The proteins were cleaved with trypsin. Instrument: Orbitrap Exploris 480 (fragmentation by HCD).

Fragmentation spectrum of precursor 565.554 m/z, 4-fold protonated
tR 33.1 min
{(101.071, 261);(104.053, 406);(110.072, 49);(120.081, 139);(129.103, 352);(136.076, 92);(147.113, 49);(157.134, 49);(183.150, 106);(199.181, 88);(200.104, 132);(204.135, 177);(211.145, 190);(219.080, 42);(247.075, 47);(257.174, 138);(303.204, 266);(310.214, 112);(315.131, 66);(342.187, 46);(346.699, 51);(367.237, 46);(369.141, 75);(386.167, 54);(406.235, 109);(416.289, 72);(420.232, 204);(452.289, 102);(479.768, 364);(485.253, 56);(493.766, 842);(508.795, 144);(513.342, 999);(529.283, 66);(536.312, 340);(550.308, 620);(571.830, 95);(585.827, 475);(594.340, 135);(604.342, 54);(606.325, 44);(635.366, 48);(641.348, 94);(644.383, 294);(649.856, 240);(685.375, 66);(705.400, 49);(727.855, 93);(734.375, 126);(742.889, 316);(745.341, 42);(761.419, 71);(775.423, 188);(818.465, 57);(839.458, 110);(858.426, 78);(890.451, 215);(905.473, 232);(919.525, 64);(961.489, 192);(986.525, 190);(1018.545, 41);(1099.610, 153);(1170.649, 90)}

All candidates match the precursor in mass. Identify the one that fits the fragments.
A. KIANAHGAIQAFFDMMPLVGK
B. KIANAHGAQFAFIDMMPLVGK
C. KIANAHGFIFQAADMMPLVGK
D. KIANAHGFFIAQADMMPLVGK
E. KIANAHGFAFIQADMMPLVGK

D
b and y ion matches: 13 for A, 13 for B, 19 for C, 23 for D and 20 for E.

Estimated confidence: 99%
Peaks accounted for: {"y1": 147.113, "y2": 204.135, "y3": 303.204, "y4": 416.289, "y5": 513.342, "y5++": 257.174, "y6": 644.383, "y7": 775.423, "y8": 890.451, "y9": 961.489, "b6": 635.366, "b7++": 346.699, "b8": 839.458, "b8++": 420.232, "b9": 986.525, "b9++": 493.766, "b10": 1099.610, "b10++": 550.308, "b11": 1170.649, "b11++": 585.827, "b12++": 649.856, "b13++": 685.375, "b14++": 742.889, "y1-H2O": 129.103, "b9-NH3++": 485.253, "b12-NH3++": 641.348, "b14-NH3++": 734.375, "internal PL-CO": 183.150, "internal AQ": 200.104, "internal PL": 211.145, "internal DM-CO": 219.080, "internal DM": 247.075, "internal PLV": 310.214, "internal QAD": 315.131, "internal MPL": 342.187, "internal PLVG": 367.237, "internal AQAD": 386.167, "Q immonium": 101.071, "M immonium": 104.053, "H immonium": 110.072, "F immonium": 120.081}